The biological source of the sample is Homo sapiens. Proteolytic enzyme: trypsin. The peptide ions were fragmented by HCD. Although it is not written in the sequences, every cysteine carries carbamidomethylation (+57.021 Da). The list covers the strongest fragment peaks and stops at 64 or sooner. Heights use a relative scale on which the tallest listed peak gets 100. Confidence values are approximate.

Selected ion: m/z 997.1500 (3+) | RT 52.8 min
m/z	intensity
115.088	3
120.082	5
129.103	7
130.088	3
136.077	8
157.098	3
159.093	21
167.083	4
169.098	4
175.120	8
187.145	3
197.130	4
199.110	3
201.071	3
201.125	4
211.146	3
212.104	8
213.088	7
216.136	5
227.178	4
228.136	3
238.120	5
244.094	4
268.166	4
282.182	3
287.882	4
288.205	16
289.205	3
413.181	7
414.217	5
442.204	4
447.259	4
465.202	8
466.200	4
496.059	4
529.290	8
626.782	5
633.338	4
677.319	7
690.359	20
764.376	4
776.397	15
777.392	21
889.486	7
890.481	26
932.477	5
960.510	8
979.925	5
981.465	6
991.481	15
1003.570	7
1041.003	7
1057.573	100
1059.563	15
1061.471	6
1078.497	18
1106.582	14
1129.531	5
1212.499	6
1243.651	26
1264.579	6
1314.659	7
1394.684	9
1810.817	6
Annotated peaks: 175.120 is y1 +R | 677.319 is y6 | 776.397 is y7 +V | 889.486 is y8 +L | 960.510 is y9 +A | 1057.573 is y10 +P | 529.290 is y10(2+) | 1243.651 is y11 +W | 1314.659 is y12 +A | 268.166 is b3 +IGP | 1078.497 is b11 | 1061.471 is b11-NH3 | 169.098 is int. PA | 212.104 is int. NP | 228.136 is int. VQ | 282.182 is int. PAL | 413.181 is int. NPNS | 120.082 is imm F | 159.093 is imm W | 890.481 is y8 M+1
Possible identities:
#1 IGPGSGFSNFNPNSNPSAWPALVQEGTSR as its M+1 isotope, probability 0.85
Mods: none
Theoretical neutral mass: 2987.4162 Da
Cleavages seen: 10 of 28
Protein: Trinucleotide repeat-containing gene 6B protein (TNRC6B, Q9UPQ9)
Position in protein: 293-321